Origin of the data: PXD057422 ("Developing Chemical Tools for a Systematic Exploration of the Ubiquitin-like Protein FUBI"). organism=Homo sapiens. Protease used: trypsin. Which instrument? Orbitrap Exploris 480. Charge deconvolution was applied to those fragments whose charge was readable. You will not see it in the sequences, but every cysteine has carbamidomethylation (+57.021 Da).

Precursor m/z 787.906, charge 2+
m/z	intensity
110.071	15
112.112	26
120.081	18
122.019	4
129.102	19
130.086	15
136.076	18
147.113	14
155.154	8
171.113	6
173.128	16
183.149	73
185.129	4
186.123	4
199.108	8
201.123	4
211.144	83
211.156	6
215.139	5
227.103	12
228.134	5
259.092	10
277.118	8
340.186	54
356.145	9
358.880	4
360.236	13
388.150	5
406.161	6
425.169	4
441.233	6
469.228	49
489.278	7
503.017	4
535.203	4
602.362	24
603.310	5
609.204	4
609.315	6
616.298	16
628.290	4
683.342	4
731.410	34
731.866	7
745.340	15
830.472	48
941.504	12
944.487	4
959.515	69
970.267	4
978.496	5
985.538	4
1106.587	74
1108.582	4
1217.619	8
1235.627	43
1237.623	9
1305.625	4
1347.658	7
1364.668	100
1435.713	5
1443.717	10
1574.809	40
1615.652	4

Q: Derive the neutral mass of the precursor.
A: (m/z − 1.00728) × 2 = 1573.797 Da.

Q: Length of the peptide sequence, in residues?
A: Length: 13 residues.

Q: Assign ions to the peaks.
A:
m/z 112.112: a1
m/z 120.081: immonium F
m/z 129.102: y1-H2O
m/z 130.086: y1-NH3
m/z 147.113: y1
m/z 183.149: a2
m/z 186.123: y2-H2O
m/z 211.144: b2
m/z 259.092: int EE
m/z 277.118: int EF
m/z 340.186: b3
m/z 360.236: y3
m/z 388.150: int EEF-H2O
m/z 406.161: int EEF
m/z 441.233: a4
m/z 469.228: b4
m/z 489.278: y4
m/z 535.203: int EEFE
m/z 602.362: y5
m/z 609.315: y10-H2O²⁺
m/z 616.298: b5
m/z 731.410: y6
m/z 745.340: b6
m/z 830.472: y7
m/z 941.504: y8-H2O
m/z 959.515: y8
m/z 1106.587: y9
m/z 1217.619: y10-H2O
m/z 1235.627: y10
m/z 1364.668: y11
m/z 1435.713: y12
m/z 1574.809: prec

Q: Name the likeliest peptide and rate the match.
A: [+26.0157]-IAEEFEVELERGK (0.90)

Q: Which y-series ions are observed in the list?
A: y1, y3, y4, y5, y6, y7, y8, y9, y10, y11 and y12.